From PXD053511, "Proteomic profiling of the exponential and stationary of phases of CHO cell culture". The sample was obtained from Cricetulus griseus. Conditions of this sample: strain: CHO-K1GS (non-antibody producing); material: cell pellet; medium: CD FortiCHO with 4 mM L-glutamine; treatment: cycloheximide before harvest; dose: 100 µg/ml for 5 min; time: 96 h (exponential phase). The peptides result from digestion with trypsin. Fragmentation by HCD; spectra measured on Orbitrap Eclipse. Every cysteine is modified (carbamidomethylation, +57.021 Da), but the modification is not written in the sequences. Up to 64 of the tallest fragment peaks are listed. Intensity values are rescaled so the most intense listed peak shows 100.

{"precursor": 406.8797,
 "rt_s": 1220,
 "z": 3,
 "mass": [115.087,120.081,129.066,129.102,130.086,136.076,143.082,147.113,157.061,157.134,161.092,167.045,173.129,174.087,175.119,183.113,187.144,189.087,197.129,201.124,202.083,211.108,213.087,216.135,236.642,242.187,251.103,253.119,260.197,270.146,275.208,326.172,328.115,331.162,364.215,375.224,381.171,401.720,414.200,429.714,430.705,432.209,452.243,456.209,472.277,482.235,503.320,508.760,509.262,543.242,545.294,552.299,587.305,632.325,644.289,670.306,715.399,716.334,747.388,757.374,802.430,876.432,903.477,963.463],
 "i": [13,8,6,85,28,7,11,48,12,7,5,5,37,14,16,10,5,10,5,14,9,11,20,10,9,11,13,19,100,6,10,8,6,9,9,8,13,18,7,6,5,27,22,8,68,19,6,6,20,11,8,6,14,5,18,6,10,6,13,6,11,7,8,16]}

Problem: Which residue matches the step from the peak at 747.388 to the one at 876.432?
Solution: The gap comes to 129.044. The residue that fits is glutamate (E), residue mass 129.043.

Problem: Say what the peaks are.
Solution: y(1) = 147.113 | y(2) = 275.208 | y(4) = 503.320 | y(6) = 747.388 | y(7) = 876.432 | y(8) = 963.463 | y(8)²⁺ = 482.235 | b(2) = 143.082 | y(1)-H2O = 129.102 | y(1)-NH3 = 130.086 | y(7)-H2O²⁺ = 429.714 | a(2) = 115.087

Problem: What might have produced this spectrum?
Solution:
1. AALSEDEVEKK - 0.99

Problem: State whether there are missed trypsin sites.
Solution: 1 found, after K10.

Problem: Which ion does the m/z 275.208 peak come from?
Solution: Peak at m/z 275.208, assigned y(2): the last 2 residues (KK), charge 1+.